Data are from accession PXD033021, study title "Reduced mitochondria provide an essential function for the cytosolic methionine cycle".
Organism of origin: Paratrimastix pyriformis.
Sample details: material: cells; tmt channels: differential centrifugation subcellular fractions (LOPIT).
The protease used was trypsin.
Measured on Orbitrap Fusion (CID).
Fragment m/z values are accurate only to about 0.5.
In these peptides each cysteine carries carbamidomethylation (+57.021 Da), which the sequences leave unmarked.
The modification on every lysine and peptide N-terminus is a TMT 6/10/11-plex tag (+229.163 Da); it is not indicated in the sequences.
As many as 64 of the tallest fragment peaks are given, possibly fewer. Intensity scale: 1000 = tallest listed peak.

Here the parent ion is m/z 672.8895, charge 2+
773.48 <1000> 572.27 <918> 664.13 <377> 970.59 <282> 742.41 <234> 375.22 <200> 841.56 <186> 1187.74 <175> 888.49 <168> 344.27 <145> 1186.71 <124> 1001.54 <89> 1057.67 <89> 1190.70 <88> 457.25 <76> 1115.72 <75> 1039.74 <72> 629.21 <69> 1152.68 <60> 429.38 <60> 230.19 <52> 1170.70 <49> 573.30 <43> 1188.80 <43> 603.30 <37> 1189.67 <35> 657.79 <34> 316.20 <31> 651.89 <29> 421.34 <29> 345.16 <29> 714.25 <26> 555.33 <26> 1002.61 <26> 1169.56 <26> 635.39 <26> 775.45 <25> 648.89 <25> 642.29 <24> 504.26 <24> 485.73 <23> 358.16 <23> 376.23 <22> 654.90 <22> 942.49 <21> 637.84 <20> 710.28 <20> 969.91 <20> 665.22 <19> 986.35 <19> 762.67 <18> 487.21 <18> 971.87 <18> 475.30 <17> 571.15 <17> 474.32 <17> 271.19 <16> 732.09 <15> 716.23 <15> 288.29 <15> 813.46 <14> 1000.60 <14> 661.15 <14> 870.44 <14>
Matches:
* NIDGLVESIR, 99%
Modified residues: only the fixed ones; Molecular formula: C55[13C]4H102N15[15N]O19; Calculated monoisotopic mass: 1343.7612 Da; Precursor error: +2.4 ppm; Intensity explained: 76%; Bond coverage: 9 of 9; Protein match: Transmembrane protein 231 (PAPYR_1849, A0ABQ8UVF8); Organism: Paratrimastix pyriformis; Stretches of unproven order: none
Annotated peaks: 316.20: a1 | 344.27: b1 | 358.16: y3-NH3 | 375.22: y3 | 376.23: y3 13C | 429.38: a2 | 457.25: b2 | 504.26: y4 | 555.33: b3-NH3 | 572.27: b3 | 573.30: b3 13C | 603.30: y5 | 629.21: b4 | 664.13: prec-H2O^2+ | 742.41: b5 | 773.48: y7 | 841.56: b6 | 870.44: y8-H2O | 888.49: y8 | 970.59: b7 | 1001.54: y9 | 1002.61: y9 13C | 1057.67: b8 | 1152.68: b9-H2O | 1170.70: b9